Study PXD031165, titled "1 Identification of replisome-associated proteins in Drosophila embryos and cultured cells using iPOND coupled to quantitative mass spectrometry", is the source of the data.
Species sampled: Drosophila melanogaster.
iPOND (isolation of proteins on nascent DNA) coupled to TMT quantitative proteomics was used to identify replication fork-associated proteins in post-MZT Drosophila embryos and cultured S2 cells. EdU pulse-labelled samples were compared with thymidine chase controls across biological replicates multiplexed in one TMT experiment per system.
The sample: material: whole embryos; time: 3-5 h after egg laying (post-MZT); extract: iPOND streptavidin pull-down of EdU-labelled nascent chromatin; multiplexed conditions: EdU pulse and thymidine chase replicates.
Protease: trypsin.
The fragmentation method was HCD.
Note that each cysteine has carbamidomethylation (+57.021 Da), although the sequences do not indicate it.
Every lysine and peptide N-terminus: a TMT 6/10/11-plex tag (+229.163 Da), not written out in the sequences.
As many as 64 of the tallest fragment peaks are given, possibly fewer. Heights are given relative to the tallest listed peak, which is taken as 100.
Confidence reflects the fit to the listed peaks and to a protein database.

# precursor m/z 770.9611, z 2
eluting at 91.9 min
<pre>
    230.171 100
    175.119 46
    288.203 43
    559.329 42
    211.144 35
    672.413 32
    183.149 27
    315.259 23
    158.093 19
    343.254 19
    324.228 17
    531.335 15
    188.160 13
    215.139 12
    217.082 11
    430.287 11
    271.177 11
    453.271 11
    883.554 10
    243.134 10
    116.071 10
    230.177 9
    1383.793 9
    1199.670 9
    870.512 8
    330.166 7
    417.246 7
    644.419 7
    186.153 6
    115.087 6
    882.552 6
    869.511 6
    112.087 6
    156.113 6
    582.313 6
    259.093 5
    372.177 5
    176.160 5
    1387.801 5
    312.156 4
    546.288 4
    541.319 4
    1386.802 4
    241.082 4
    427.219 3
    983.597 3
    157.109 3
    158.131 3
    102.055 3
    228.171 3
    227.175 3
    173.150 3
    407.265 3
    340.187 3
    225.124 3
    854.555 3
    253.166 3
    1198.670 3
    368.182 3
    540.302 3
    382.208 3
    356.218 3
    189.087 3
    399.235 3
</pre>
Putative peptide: ISELPLIEELR
Estimated probability: 99%
Calculated mass: 1539.9075 Da | Explained intensity: 82% | Source protein: DNA replication licensing factor Mcm2 (Mcm2, P49735) | Taxon: Drosophila melanogaster | Measured neutral mass: 1539.908 Da
Labelled peaks: whole tag 230.171, y1 175.119, y2 288.203, b3 559.329, internal-LP 211.144, b4 672.413, internal-LP-CO 183.149, a1 315.259, y1-NH3 158.093, b1 343.254, internal-LPL 324.228, a3 531.335, internal-EL-CO 215.139, internal-SE 217.082, b2 430.287, y2-NH3 271.177, internal-ELPL 453.271, internal-EL 243.134, internal-SEL 330.166, y3 417.246, a4 644.419, b6 882.552, y7 869.511, imm. R-NH3 112.087, internal-PLIEE 582.313, internal-EE 259.093, internal-IEE 372.177, internal-SEL-H2O 312.156, y4 546.288, b3-H2O 541.319, internal-EE-H2O 241.082, internal-SELP 427.219, y1-H2O 157.109, imm. E 102.055, internal-LI 227.175, internal-ELP 340.187, internal-EL-H2O 225.124, a6 854.555, y10 1198.670, internal-LIE 356.218, internal-SE-CO 189.087, y3-H2O 399.235